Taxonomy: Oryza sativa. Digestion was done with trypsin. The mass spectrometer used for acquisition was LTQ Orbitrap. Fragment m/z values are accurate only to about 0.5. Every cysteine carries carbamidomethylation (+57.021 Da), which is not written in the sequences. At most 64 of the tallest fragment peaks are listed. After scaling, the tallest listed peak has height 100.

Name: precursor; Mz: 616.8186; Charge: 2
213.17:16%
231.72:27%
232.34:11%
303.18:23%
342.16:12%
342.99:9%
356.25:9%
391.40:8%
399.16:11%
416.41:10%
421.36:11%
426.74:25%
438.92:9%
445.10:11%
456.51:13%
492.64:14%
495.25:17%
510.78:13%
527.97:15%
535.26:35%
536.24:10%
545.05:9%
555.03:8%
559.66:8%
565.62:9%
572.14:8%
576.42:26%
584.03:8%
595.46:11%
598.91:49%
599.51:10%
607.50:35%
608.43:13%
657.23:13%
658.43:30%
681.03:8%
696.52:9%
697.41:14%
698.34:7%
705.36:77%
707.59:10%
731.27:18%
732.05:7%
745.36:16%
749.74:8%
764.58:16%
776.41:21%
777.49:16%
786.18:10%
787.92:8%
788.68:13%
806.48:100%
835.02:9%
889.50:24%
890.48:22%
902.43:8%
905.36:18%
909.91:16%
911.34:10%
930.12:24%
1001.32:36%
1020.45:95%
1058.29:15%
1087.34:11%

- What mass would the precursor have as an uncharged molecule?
  A neutral mass of 1231.623 Da follows from (m/z − 1.00728) × 2.

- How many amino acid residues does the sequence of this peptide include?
  Length: 11 residues.

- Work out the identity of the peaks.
  y7	806.48
y9	1020.45
y6	705.36
b9	1001.32
parent-H2O++	607.50
y5	576.42
y3	303.18
y8	905.36
b2	213.17
b6	657.23
y9++	510.78
y2	232.34
a4 or y4-NH3	399.16
y4	416.41

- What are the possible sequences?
  LVDVTECLAGR
ID confidence: 0.99

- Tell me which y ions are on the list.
  y2, y3, y4, y5, y6, y7, y8 and y9.

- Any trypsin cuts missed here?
  It has none.